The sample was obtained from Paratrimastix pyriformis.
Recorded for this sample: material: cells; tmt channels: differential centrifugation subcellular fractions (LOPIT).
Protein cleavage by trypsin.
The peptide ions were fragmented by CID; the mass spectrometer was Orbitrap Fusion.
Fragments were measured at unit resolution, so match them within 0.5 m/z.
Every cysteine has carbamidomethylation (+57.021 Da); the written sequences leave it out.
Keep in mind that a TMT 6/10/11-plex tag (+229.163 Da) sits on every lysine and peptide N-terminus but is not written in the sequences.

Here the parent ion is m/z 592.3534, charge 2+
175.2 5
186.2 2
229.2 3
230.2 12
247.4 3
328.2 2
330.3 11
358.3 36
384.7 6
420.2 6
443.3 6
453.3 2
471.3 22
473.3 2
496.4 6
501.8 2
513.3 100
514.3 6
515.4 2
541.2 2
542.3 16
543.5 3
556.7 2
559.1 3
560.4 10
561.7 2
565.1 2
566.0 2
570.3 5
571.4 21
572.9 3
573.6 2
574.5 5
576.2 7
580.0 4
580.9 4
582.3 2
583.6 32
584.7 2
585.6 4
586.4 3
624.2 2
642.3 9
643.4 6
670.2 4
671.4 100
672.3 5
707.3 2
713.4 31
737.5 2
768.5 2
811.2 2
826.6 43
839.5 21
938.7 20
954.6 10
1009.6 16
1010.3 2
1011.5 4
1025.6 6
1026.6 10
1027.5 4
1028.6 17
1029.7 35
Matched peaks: y1+ 175.2 | y5+ 513.3 | y6+ 642.3 | y7+ 713.4 | y8+ 826.6 | b1+ 358.3 | b2+ 471.3 | b3+ 542.3 | b4+ 671.4 | b5+ 768.5 | b6+ 839.5 | b7+ 938.7 | b8+ 1009.6 | y2-NH3+ 229.2 | y3-NH3+ 328.2 | b2-H2O+ 453.3 | a1+ 330.3 | a2+ 443.3 | parent-H2O++ 583.6 | b3+ isotope 543.5 | b4+ isotope 672.3
Best hit: QIAEPAVAR
Estimated confidence: 0.99
Next best: n/a
Precursor mass error: -0.1 ppm
Intensity explained: 67%
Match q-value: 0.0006
From protein: Ribosome biogenesis protein RLP24 (PAPYR_8883, A0ABQ8UCE0)
Neutral mass: 1182.692 Da
Specificity: one end was not made by the enzyme
Residues whose order the peaks leave open: none